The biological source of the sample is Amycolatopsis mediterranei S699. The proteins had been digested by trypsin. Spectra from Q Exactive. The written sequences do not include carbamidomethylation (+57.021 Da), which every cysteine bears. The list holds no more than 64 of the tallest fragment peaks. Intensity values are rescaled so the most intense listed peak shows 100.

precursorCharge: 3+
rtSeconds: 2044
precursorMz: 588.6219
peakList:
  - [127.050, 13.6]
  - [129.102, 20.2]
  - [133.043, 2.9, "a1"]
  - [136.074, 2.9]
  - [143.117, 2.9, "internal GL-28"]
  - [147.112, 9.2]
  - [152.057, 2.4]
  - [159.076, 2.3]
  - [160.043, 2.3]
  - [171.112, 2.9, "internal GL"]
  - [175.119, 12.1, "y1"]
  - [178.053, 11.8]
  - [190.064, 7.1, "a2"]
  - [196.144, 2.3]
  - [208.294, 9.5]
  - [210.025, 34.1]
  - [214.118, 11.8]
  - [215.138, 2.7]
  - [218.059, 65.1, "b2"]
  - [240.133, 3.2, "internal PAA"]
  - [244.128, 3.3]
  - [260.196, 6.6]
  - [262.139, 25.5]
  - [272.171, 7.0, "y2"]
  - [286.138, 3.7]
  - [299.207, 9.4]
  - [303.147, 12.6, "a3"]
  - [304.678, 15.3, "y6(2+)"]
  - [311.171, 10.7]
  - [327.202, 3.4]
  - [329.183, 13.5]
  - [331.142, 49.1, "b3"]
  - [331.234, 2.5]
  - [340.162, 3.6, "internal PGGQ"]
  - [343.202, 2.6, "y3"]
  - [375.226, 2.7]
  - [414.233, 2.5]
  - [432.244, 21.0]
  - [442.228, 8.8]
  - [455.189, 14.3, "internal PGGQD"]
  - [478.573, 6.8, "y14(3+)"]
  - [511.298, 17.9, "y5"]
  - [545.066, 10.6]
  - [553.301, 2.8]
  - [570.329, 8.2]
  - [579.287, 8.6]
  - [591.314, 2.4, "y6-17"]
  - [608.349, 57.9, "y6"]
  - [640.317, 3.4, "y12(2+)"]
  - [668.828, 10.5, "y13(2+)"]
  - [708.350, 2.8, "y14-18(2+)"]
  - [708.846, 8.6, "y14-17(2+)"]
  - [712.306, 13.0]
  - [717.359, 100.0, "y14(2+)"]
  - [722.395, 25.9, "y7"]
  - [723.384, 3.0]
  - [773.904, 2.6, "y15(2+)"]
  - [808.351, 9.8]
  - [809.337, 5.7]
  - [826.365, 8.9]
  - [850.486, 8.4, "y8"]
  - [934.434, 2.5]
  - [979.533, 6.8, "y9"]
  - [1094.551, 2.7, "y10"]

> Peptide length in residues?
The peptide has 17 residues.

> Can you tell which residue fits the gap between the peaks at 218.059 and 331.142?
The gap equals 113.083 and corresponds to leucine or isoleucine (L/I), which has a residue mass of 113.084.

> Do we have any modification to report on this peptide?
No modifications to list.

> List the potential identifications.
CGLPGGQDEKNPPAAPR (0.99)